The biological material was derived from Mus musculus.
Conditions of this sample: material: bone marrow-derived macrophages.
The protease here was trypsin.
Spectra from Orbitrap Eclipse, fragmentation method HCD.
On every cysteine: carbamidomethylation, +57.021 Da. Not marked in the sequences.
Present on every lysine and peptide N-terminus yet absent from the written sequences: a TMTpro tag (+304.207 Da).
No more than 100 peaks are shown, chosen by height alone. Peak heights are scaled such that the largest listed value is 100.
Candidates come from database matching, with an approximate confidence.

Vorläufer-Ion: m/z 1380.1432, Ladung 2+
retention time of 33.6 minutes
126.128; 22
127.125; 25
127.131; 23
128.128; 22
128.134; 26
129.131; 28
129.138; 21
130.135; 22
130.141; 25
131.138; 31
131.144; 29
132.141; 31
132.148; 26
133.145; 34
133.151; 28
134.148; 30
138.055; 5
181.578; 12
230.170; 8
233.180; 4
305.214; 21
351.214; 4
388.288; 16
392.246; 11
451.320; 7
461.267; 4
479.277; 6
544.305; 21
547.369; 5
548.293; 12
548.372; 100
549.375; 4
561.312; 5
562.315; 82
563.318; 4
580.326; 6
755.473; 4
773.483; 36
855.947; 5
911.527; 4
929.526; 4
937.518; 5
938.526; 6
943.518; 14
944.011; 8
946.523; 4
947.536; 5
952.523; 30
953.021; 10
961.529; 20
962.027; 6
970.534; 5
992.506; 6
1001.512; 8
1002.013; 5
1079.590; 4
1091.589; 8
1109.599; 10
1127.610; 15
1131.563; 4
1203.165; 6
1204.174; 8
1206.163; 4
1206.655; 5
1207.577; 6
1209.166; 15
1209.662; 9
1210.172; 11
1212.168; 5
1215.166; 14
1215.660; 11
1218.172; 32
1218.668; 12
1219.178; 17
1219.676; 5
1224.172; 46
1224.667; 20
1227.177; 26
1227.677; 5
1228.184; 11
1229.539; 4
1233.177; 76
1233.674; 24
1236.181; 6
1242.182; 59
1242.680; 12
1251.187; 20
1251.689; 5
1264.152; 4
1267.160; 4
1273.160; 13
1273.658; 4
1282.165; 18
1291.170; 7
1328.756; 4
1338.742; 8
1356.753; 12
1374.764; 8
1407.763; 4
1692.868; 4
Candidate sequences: {"SST[Phospho]PPRQS[Phospho]PSRSSS[Phospho]PQPK": 0.75, "SSTPPRQS[Phospho]PS[Phospho]RSSS[Phospho]PQPK": 0.05, "SST[Phospho]PPRQS[Phospho]PSRS[Phospho]SSPQPK": 0.05}
Source protein: Serine/arginine repetitive matrix protein 2 (Srrm2, Q8BTI8)
Species: Mus musculus
Marked peaks (best match): [(126.128, "reporter"), (127.125, "reporter"), (127.131, "reporter"), (128.128, "reporter"), (128.134, "reporter"), (129.131, "reporter"), (129.138, "reporter"), (130.135, "reporter"), (130.141, "reporter"), (131.138, "reporter"), (131.144, "reporter"), (132.141, "reporter"), (132.148, "reporter"), (133.145, "reporter"), (133.151, "reporter"), (134.148, "reporter"), (305.214, "intact tag"), (351.214, "internal PPR"), (392.246, "b1"), (451.320, "y1"), (461.267, "b2-H2O"), (479.277, "b2"), (548.372, "y2"), (549.375, "y2 iso1"), (562.315, "b3-H3PO4"), (563.318, "b3-H3PO4 iso1"), (755.473, "y4-H2O"), (773.483, "y4"), (1001.512, "y15-H3PO4++"), (1002.013, "y15-H3PO4++ iso1"), (1207.577, "b8-H3PO4"), (1356.753, "y10-H3PO4")]